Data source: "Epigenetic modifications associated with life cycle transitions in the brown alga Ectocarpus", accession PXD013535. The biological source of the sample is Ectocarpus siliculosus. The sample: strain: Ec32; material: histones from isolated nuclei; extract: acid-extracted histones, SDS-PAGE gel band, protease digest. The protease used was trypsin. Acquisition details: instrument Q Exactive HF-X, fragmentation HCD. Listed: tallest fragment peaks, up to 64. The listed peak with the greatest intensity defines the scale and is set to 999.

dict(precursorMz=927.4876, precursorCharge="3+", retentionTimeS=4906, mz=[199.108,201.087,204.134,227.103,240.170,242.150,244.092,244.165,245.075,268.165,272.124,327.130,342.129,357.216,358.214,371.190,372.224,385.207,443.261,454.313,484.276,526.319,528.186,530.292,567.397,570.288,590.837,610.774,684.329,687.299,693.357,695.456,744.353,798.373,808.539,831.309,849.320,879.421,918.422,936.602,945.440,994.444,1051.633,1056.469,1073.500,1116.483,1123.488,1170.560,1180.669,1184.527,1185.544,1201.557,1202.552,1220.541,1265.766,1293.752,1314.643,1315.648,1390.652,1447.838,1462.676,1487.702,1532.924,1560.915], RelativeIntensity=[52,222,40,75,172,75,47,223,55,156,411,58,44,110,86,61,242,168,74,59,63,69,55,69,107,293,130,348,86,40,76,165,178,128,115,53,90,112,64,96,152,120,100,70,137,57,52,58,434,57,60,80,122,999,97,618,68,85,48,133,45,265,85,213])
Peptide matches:
* RLALLQLQDELPGIPEDGEYSAPAGK | very strong
PTMs: none | Elemental formula: C123H198N32O41 | Precursor mass error: +0.6 ppm | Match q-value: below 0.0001 | Protein: Similar to Uncharacterized protein conserved in bacteria with a cystatin-like fold (Esi_0027_0131, D7FUF8) | Protein positions: 92-117 | Species: Ectocarpus siliculosus | Order not fixed by the main ion series: R1-L4, G18-E19, P23-A24, G25-K26
Peak annotations:
y2+: 204.134
y4+: 372.224
y5+: 443.261
y6+: 530.292
y7+: 693.357
y9+: 879.421
y10+: 994.444
y11+: 1123.488
y12+: 1220.541
y12++: 610.774
y14+: 1390.652
y15+: 1487.702
y15++: 744.353
b4+: 454.313
b5+: 567.397
b6+: 695.456
b7+: 808.539
b8+: 936.602
b9+: 1051.633
b9++: 526.319
b10+: 1180.669
b10++: 590.837
b11+: 1293.752
b13+: 1447.838
b14+: 1560.915
a14+: 1532.924
int PE-CO: 199.108
int PE: 227.103
int LQ: 242.150
int QD: 244.092
int DE: 245.075
int LPG: 268.165
int PED: 342.129
Apparently also in the isolation window: AEAIVSDLGENAFM[Oxidation]LQQFNNPDNPK/3 at m/z 926.77, with b2+ 201.087, y2+ 244.165, b3+ 272.124, b4+ 385.207, b5+ 484.276, y5+ 570.288, y6+ 684.329, y7+ 798.373, y8+ 945.440, y9+ 1073.500, b12+ 1170.560, y10+ 1201.557, y11+ 1314.643